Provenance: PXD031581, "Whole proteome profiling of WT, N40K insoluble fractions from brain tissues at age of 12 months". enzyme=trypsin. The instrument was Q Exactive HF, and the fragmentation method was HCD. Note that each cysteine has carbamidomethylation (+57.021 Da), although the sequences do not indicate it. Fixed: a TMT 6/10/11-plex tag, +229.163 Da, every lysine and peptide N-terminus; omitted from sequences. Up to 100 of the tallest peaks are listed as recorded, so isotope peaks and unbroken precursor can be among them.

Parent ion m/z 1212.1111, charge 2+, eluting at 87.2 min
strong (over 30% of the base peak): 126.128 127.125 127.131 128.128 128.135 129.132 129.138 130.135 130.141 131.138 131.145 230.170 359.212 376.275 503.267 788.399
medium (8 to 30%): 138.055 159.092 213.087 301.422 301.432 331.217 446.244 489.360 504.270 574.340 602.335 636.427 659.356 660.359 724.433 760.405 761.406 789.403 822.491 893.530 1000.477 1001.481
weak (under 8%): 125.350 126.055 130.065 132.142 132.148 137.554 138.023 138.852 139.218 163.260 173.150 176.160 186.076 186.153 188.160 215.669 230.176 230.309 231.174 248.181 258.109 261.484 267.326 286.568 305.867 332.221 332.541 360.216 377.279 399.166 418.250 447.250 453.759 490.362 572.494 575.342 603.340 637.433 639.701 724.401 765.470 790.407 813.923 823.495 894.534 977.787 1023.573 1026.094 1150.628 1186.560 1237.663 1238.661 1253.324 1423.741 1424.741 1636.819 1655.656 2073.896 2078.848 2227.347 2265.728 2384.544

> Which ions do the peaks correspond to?
y(1) at 376.275, y(2) at 489.360, y(3) at 636.427, y(4) at 765.470, y(5) at 822.491, y(6) at 893.530, y(9) at 1150.628, y(10) at 1237.663, y(11) at 1423.741, b(1) at 359.212, b(2) at 446.244, b(3) at 503.267, b(4) at 602.335, b(5) at 659.356, b(6) at 788.399, b(8) at 1000.477, b(9) at 1186.560, a(1) at 331.217, a(2) at 418.250, a(4) at 574.340, a(6) at 760.405, internal-PD at 213.087, internal-GAE at 258.109, internal-PDW at 399.166, immonium W at 159.092, intact tag at 230.170, reporter at 126.128, reporter at 127.125, reporter at 127.131, reporter at 128.128, reporter at 128.135, reporter at 129.132, reporter at 129.138, reporter at 130.135, reporter at 130.141, reporter at 131.138, reporter at 131.145, reporter M+1 at 132.142, reporter M+1 at 132.148, intact tag M+1 at 231.174, a(1) M+1 at 332.221, b(1) M+1 at 360.216, y(1) M+1 at 377.279, b(2) M+1 at 447.250, y(2) M+1 at 490.362, b(3) M+1 at 504.270, a(4) M+1 at 575.342, b(4) M+1 at 603.340, y(3) M+1 at 637.433, b(5) M+1 at 660.359, a(6) M+1 at 761.406, b(6) M+1 at 789.403, b(6) M+2 at 790.407, y(5) M+1 at 823.495, y(6) M+1 at 894.534, b(8) M+1 at 1001.481, y(11) M+1 at 1424.741

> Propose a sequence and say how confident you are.
1. ESGVGEPDWSGAEAGEFLK: 0.99

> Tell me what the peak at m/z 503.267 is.
m/z 503.267 is assigned as b(3), that is, the first 3 residues (ESG), charge 1+.

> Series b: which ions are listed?
b1, b2, b3, b4, b5, b6, b8 and b9.

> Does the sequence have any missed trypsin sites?
It has none.

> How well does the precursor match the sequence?
The theoretical m/z is 1212.1102, which gives an error of +0.8 ppm.